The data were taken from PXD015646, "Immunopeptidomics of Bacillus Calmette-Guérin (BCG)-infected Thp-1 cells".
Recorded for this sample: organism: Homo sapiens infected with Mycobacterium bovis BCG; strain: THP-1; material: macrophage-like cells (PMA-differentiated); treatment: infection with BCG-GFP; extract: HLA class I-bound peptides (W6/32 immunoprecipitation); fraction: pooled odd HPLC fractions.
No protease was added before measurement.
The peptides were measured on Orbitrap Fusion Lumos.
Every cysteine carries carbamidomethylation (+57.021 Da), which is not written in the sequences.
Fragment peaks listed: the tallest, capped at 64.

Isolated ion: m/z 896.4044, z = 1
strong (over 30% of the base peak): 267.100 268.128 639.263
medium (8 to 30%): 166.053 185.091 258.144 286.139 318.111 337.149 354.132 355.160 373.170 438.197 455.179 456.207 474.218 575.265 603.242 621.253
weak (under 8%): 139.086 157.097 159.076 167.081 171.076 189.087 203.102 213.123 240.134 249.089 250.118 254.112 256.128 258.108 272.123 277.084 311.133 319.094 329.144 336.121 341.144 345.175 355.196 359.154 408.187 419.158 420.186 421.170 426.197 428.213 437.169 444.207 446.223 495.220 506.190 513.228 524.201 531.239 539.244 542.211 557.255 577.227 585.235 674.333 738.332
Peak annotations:
166.053 y1 +M[+15.9949]
267.100 y2 +T
354.132 y3 +S
455.179 y4 +T
542.211 y5 +S
639.263 y6 +P
738.332 y7 +V
159.076 b2 +SA
258.144 b3 +V
355.196 b4 +P
203.102 y2-64
249.089 y2-18
336.121 y3-18
437.169 y4-18
524.201 y5-18
575.265 y6-64
621.253 y6-18
674.333 y7-64
268.128 int PST-18
286.139 int PST
373.170 int PSTS
474.218 int PSTST
Matches:
1) SAVPSTSTM[+15.9949]	firm
Modifications: oxidation on M9
Calculated monoisotopic mass: 895.3957 Da
Share of listed intensity explained: 60%
Protein match: Stimulator of interferon genes protein (STING1, Q86WV6)
Residues the ladder does not order: S1-A2